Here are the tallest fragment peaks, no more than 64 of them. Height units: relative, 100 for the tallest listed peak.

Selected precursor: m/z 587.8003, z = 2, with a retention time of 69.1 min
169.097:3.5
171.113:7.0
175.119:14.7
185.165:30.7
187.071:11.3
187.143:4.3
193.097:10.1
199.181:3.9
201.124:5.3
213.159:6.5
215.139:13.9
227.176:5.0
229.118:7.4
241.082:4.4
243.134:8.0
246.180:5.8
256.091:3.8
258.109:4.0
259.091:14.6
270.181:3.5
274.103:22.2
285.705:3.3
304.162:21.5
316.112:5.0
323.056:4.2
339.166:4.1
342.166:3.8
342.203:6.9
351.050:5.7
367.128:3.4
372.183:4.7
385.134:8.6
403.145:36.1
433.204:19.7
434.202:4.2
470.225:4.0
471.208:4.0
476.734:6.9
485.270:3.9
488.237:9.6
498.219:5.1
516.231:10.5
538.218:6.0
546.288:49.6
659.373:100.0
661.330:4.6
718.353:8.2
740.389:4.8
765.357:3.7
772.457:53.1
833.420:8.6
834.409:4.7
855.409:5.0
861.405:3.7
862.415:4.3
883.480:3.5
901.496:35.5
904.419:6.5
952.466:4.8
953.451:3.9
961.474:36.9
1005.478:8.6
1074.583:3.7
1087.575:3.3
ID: SGEEIIIEER [very high]
Molecular formula: C49H83N13O20; Mass error: -1.4 ppm; Share of listed intensity explained: 63%; Bonds covered: 7 of 9; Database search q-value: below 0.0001; Organism: Aquifex aeolicus; Residues the ladder does not order: S1-E3
Fragment ions: 659.373 = y5; 772.457 = y6; 546.288 = y4; 403.145 = b4; 901.496 = y7; 274.103 = b3; 304.162 = y2; 433.204 = y3; 175.119 = y1; 259.091 = int EE; 215.139 = int EI-CO; 187.071 = int GE; 516.231 = b5; 488.237 = a5; 385.134 = b4-H2O; 243.134 = int EI; 498.219 = b5-H2O; 227.176 = int II; 316.112 = int GEE; 241.082 = int EE-H2O; 199.181 = int II-CO; 256.091 = b3-H2O; 883.480 = y7-H2O

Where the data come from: organism=Aquifex aeolicus. Recorded for this sample: strain: VF5; material: cells; medium: SME mineral medium with thiosulfate under H2/CO2; time: late exponential phase; extract: total protein extract (5% SDS), S-Trap digestion. Enzymatic digestion was performed using trypsin. Setup: Q Exactive, HCD.